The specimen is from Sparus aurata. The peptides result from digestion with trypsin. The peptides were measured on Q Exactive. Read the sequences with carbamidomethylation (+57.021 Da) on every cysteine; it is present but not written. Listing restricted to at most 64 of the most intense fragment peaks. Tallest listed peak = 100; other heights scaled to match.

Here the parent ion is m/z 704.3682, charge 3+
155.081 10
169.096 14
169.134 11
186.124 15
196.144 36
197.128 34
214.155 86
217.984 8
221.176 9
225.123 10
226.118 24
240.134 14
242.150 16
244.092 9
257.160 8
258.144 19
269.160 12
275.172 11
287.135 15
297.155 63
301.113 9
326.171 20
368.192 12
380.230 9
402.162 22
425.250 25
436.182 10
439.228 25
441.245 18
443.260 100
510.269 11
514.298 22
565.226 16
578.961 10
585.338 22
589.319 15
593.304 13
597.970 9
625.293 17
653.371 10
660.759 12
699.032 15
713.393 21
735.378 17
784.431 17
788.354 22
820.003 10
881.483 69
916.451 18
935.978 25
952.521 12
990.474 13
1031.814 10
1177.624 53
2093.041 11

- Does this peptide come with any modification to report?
  None to report.

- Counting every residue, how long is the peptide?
  Peptide length = 21 residues.

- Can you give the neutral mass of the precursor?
  The value is 2110.083 Da, the product of (m/z − 1.00728) and 3.

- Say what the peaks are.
  275.172 y2; 443.260 y4; 514.298 y5; 585.338 y6; 713.393 y7; 784.431 y8; 881.483 y9; 441.245 y9 2+; 952.521 y10; 1177.624 y13; 589.319 y13 2+; 653.371 y14 2+; 242.150 b2; 257.160 y2-H2O; 258.144 y2-NH3; 425.250 y4-H2O; 225.123 b2-NH3; 326.171 b3-NH3; 510.269 b5-H2O; 625.293 b6-H2O; 788.354 b7-H2O; 916.451 b8-H2O; 214.155 a2; 155.081 internal PG; 169.096 internal AP; 226.118 internal PGA; 240.134 internal AAP; 244.092 internal QD; 287.135 internal TGQ; 297.155 internal PAQ; 301.113 internal GQD; 368.192 internal APAQ; 402.162 internal TGQD; 439.228 internal PAQAA

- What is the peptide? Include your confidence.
  1. QITGQDYKPGAAPAQAAPAQK (99%)